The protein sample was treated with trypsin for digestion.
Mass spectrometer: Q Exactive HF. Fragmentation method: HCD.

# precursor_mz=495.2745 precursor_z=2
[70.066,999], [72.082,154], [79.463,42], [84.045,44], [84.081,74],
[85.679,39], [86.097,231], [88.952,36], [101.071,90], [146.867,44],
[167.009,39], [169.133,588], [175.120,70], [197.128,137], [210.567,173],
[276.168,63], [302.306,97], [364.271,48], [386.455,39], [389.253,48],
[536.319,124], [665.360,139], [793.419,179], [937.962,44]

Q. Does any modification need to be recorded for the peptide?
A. Negative.

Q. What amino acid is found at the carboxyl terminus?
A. Arginine, R.

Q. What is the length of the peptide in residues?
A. Number of residues: 8.

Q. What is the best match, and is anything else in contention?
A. PVQEFITR [99%]

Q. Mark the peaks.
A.
70.066: imm. P
72.082: imm. V
84.045: imm. E-18
86.097: imm. L/I
101.071: imm. Q
169.133: a2
175.120: y1
197.128: b2
276.168: y2
389.253: y3
536.319: y4
665.360: y5
793.419: y6

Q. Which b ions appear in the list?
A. b2.

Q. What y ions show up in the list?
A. y1, y2, y3, y4, y5 and y6.